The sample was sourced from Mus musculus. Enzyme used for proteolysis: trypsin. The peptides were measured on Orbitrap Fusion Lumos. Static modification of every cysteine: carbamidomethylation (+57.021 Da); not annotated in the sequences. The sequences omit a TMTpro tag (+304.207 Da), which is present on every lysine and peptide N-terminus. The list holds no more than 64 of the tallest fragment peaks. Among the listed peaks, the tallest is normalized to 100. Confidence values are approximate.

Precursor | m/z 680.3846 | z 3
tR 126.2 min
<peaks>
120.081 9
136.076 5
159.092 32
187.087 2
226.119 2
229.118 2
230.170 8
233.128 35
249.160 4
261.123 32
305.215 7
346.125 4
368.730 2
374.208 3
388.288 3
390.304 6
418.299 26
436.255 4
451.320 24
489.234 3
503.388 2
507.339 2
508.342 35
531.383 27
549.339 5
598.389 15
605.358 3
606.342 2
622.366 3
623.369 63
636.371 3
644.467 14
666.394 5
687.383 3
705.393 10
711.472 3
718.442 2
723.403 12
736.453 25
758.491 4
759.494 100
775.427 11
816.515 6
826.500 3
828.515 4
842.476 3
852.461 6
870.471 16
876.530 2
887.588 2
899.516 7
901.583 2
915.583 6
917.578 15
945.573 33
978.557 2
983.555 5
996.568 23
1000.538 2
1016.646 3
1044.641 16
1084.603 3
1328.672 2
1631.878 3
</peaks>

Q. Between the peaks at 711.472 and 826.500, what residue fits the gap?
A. Subtraction gives 115.028, which matches the residue mass of aspartate (D) (115.027).

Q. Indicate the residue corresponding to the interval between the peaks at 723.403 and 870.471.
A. A gap of 147.068 fits phenylalanine (F), residue mass 147.068.

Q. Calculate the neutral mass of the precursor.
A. 2038.132 Da = 3 × (m/z − 1.00728).

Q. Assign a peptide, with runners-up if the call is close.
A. MLSSFLTEDLFK, 0.99

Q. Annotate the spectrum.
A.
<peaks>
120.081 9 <Imm-F>
136.076 5 <unassigned>
159.092 32 <unassigned>
187.087 2 <unassigned>
226.119 2 <unassigned>
229.118 2 <unassigned>
230.170 8 <unassigned>
233.128 35 <unassigned>
249.160 4 <unassigned>
261.123 32 <unassigned>
305.215 7 <intact tag>
346.125 4 <unassigned>
368.730 2 <unassigned>
374.208 3 <unassigned>
388.288 3 <unassigned>
390.304 6 <unassigned>
418.299 26 <unassigned>
436.255 4 <b1>
451.320 24 <y1>
489.234 3 <unassigned>
503.388 2 <unassigned>
507.339 2 <unassigned>
508.342 35 <unassigned>
531.383 27 <unassigned>
549.339 5 <b2>
598.389 15 <y2>
605.358 3 <unassigned>
606.342 2 <unassigned>
622.366 3 <unassigned>
623.369 63 <unassigned>
636.371 3 <b3>
644.467 14 <unassigned>
666.394 5 <unassigned>
687.383 3 <unassigned>
705.393 10 <b4-H2O>
711.472 3 <y3>
718.442 2 <unassigned>
723.403 12 <b4>
736.453 25 <unassigned>
758.491 4 <unassigned>
759.494 100 <unassigned>
775.427 11 <unassigned>
816.515 6 <unassigned>
826.500 3 <y4>
828.515 4 <unassigned>
842.476 3 <a5>
852.461 6 <b5-H2O>
870.471 16 <b5>
876.530 2 <unassigned>
887.588 2 <unassigned>
899.516 7 <unassigned>
901.583 2 <unassigned>
915.583 6 <unassigned>
917.578 15 <unassigned>
945.573 33 <unassigned>
978.557 2 <unassigned>
983.555 5 <b6>
996.568 23 <unassigned>
1000.538 2 <unassigned>
1016.646 3 <unassigned>
1044.641 16 <unassigned>
1084.603 3 <b7>
1328.672 2 <b9>
1631.878 3 <unassigned>
</peaks>

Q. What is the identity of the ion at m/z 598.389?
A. The signal at m/z 598.389 is annotated y2: the last 2 residues (FK), charge 1+.

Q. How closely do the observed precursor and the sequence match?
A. By calculation the m/z is 680.3841, which means an error of +0.7 ppm.

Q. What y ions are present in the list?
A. y1, y2, y3 and y4.